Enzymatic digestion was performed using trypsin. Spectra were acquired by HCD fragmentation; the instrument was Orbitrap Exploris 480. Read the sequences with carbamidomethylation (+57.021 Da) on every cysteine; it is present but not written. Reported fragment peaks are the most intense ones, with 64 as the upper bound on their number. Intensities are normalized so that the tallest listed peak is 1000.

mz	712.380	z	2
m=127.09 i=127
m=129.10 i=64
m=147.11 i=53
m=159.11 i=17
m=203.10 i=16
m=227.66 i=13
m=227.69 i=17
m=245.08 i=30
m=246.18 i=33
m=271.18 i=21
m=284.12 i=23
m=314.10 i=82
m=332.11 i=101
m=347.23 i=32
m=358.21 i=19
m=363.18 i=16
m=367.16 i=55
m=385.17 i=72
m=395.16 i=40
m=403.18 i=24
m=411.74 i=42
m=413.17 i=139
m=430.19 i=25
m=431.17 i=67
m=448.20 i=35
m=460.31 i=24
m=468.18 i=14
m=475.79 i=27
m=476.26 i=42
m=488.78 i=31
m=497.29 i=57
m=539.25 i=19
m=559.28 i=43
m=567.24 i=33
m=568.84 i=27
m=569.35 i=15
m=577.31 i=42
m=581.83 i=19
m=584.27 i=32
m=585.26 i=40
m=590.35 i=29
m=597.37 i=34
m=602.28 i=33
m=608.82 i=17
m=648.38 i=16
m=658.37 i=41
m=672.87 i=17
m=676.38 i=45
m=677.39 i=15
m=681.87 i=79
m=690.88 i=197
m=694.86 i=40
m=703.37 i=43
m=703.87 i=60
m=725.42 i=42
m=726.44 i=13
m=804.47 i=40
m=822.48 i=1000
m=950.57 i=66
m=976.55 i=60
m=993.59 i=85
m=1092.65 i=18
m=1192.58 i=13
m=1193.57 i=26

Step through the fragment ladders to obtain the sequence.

The precursor, m/z 712.380 with charge state 2+, has neutral mass 1422.745 Da.

y ladder, read from the C-terminal end, beginning with water plus a proton (19.018):
y1 147.11: +128.09 = K
y2 246.18: +99.07 = V
y3 347.23: +101.05 = T
y4 460.31: +113.08 = L/I
y5 597.37: +137.06 = H
y(n) 725.42: +128.05 = tentatively Q, or A + G, order unknown
y(n) 822.48: +97.06 = P
y(n) 993.59: +171.11 = K(+43.01)
y(n) 1092.65: +99.06 = V
Mass difference, last y ion to MH+: 331.10 = a gap, not read here

b series, read from the N-terminus, starting from a proton (1.007):
b2 245.08: +244.07 = tentatively D + E, or M(+15.99) + P, order unknown
b3 332.11: +87.03 = S
b4 431.17: +99.06 = V
b5 602.28: +171.11 = K(+43.01)

Combined: (244.07 Da)SVK(carb)P(128.05 Da)HLTVK. These steps give only the mass of each gap. L = Leu or Ile.

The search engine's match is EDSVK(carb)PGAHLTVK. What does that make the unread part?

- ED: calculated 244.070, observed 244.07
- GA: calculated 128.059, observed 128.05
Calculated mass 1422.747 Da; observed 1422.745 Da.

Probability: 0.90
Fragment annotation: {"y1-H2O": 129.10, "y1": 147.11, "b2": 245.08, "y2": 246.18, "int VK(carb)": 271.18, "b3-H2O": 314.10, "b3": 332.11, "y3": 347.23, "int SVK(carb)": 358.21, "int PGAH": 363.18, "a4": 403.18, "y8 2+": 411.74, "b4-H2O": 413.17, "b4": 431.17, "y4": 460.31, "y9-NH3 2+": 488.78, "y9 2+": 497.29, "int PGAHLT": 577.31, "y11-NH3 2+": 581.83, "b5-H2O": 584.27, "b5-NH3": 585.26, "y11 2+": 590.35, "y5": 597.37, "b5": 602.28, "prec-H2O 2+": 703.37, "prec-NH3 2+": 703.87, "y7": 725.42, "y8-H2O": 804.47, "y8": 822.48, "y9-NH3": 976.55, "y9": 993.59, "y10": 1092.65}